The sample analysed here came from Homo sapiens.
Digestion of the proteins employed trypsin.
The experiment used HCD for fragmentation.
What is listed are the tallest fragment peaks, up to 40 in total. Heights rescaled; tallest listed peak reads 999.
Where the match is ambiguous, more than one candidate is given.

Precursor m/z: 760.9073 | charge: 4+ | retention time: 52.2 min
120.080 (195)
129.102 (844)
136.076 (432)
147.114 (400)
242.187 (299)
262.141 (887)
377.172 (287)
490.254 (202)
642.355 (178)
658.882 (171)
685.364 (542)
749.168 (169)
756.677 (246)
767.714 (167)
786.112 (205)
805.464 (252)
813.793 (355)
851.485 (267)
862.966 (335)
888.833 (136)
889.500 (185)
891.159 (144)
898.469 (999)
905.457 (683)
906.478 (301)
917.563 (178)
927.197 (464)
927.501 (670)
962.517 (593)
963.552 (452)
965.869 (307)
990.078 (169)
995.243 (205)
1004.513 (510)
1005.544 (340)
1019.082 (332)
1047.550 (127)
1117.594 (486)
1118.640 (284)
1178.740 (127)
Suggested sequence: RTIAQDYGVLKADEGISFRGLFIIDDK
Reliability: strong
Not ruled out: -
Precursor mass error: -0.9 ppm
Matched intensity: 57%
Backbone bonds with an ion: 10 of 26
Organism: Homo sapiens
Peak annotations:
  120.080 imm(F)
  129.102 y1-H2O
  136.076 imm(Y)
  147.114 y1
  242.187 internal-LK
  262.141 y2
  377.172 y3
  490.254 y4
  658.882 b12++
  685.364 b6
  862.966 y15++
  888.833 b24+++
  898.469 y16++
  905.457 b8
  962.517 y17++
  1004.513 b9
  1117.594 b10